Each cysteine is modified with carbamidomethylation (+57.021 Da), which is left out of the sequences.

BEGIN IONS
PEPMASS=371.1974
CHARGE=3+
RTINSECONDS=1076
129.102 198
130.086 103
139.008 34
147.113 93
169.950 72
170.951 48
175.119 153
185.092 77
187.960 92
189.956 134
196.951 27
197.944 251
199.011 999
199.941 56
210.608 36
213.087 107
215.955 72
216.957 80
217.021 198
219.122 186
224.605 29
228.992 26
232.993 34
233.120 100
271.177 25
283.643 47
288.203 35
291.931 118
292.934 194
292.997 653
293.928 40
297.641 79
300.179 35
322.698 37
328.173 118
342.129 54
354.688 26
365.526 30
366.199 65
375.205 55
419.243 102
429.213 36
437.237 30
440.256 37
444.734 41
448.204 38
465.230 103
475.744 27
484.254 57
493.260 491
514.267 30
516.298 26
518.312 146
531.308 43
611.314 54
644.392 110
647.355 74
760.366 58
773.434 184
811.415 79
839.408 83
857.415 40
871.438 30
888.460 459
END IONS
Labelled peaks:
m/z 175.12: y1
m/z 288.20: y2
m/z 419.24: y3
m/z 518.31: y4
m/z 647.36: y5
m/z 328.17: b3
m/z 465.23: b4
m/z 233.12: b4²⁺
m/z 297.64: b5²⁺
m/z 271.18: y2-NH3
m/z 448.20: b4-NH3
m/z 224.61: b4-NH3²⁺
m/z 300.18: a3
m/z 437.24: a4
m/z 365.53: p-NH3³⁺
Best hit: RGNHEVMLR 0.90
Elemental formula: C45H78N18O13S
Explained intensity: 15%
Bonds covered: 6 of 8
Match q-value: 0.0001
Precursor neutral mass: 1110.570 Da
Order taken from the database: R1-N3

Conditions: Recorded for this sample: organism: Metallosphaera javensis; material: whole cells; treatment: none (host monoculture). Proteolysis: trypsin. Fragmentation was carried out by HCD, with Orbitrap Exploris 480 as the instrument.